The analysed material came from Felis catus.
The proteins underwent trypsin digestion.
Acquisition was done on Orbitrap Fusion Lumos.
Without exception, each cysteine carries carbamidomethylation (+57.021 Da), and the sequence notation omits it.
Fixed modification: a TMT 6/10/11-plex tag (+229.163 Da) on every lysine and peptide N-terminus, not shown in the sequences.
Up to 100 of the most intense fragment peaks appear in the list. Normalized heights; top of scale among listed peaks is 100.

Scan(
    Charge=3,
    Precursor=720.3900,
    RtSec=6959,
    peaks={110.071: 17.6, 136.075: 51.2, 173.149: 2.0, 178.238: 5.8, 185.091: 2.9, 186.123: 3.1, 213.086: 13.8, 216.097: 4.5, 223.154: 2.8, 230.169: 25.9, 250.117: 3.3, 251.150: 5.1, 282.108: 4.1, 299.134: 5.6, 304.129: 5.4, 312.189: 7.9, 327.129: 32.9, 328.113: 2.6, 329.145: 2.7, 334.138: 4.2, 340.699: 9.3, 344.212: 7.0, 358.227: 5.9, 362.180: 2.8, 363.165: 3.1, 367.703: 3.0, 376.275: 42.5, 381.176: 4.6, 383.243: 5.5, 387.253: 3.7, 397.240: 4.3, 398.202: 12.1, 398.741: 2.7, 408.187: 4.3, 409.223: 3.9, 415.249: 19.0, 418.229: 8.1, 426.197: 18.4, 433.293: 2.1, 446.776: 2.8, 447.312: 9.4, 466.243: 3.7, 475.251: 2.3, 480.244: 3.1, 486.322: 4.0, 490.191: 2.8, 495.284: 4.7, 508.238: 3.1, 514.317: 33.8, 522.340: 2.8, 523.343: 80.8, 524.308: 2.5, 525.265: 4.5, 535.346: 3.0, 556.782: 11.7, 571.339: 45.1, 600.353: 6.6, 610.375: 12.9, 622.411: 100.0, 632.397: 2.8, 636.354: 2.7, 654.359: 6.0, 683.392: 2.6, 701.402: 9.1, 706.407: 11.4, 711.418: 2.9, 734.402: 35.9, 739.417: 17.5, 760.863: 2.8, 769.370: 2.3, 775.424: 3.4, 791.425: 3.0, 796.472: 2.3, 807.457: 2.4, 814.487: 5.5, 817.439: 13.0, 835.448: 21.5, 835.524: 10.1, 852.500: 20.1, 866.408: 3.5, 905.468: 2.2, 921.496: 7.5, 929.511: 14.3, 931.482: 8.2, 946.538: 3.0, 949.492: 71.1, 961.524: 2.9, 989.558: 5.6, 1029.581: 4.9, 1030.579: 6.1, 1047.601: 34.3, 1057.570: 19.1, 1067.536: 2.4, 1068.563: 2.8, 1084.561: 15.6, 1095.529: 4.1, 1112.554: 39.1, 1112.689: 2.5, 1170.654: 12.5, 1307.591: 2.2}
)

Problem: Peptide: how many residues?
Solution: Residue count: 15.

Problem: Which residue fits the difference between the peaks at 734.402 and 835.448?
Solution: The interval measures 101.046 and matches threonine (T), residue mass 101.048.

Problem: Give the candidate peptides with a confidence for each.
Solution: NAVGYTNYPDNVVFK
Est. probability: 0.99

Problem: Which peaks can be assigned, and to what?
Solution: 136.075 (imm(Y)), 185.091 (int. PD-CO), 213.086 (int. PD), 216.097 (int. TN), 230.169 (whole tag), 327.129 (int. PDN), 329.145 (int. DNV), 344.212 (b1), 376.275 (y1), 387.253 (a2), 397.240 (b2-H2O), 415.249 (b2), 426.197 (int. PDNV), 486.322 (a3), 490.191 (int. NYPD), 514.317 (b3), 523.343 (y2), 524.308 (y7++), 525.265 (int. PDNVV), 571.339 (b4), 622.411 (y3), 706.407 (a5), 734.402 (b5), 807.457 (a6), 817.439 (b6-H2O), 835.448 (b6), 835.524 (y5), 921.496 (a7), 931.482 (b7-H2O), 949.492 (b7), 1029.581 (y7-H2O), 1030.579 (y7-NH3), 1047.601 (y7), 1084.561 (a8), 1095.529 (b8-NH3), 1112.554 (b8)

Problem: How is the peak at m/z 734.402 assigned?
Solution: Ion: b5. m/z: 734.402. Corresponds to the first 5 residues (NAVGY), charge 1+.

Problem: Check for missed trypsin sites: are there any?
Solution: Missed sites: 0.